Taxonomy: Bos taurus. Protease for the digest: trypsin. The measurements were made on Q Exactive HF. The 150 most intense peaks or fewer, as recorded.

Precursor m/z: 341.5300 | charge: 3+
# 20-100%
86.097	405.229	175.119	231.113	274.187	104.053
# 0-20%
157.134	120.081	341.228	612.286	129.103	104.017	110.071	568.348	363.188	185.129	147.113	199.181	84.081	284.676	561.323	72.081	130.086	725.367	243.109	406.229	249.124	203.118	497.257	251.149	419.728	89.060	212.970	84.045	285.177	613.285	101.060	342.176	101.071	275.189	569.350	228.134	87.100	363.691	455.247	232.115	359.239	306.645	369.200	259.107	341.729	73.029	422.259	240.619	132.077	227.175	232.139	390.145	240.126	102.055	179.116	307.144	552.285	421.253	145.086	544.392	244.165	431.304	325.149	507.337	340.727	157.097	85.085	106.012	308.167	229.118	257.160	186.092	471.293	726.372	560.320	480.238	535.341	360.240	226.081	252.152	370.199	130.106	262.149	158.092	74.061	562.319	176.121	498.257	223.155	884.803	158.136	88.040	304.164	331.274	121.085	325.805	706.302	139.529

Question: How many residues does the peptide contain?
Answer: Number of residues: 9.

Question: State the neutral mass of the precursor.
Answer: Neutral mass = 3 × (m/z − 1.00728) = 1021.568 Da.

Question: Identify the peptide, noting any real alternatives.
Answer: LALIDQHGR (99%)

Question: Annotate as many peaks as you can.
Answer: 84.045 imm. Q-17; 86.097 imm. L/I; 87.100 imm. L/I iso1; 88.040 imm. D; 101.071 imm. Q; 110.071 imm. H; 157.134 a2; 158.092 y1-17; 158.136 a2 iso1; 175.119 y1; 176.121 y1 iso1; 185.129 b2; 232.139 y2; 240.619 y4-17(2+); 306.645 y5(2+); 307.144 y5(2+) iso1; 363.188 y6(2+); 363.691 y6(2+) iso1; 369.200 y3; 419.728 y7(2+); 455.247 y8(2+); 480.238 y4-17; 497.257 y4; 498.257 y4 iso1; 612.286 y5; 613.285 y5 iso1; 725.367 y6; 726.372 y6 iso1

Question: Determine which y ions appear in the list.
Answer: y1, y2, y3, y4, y5, y6, y7 and y8.

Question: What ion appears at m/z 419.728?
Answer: That's y7(2+) at m/z 419.728, in other words the last 7 residues (LIDQHGR), charge 2+.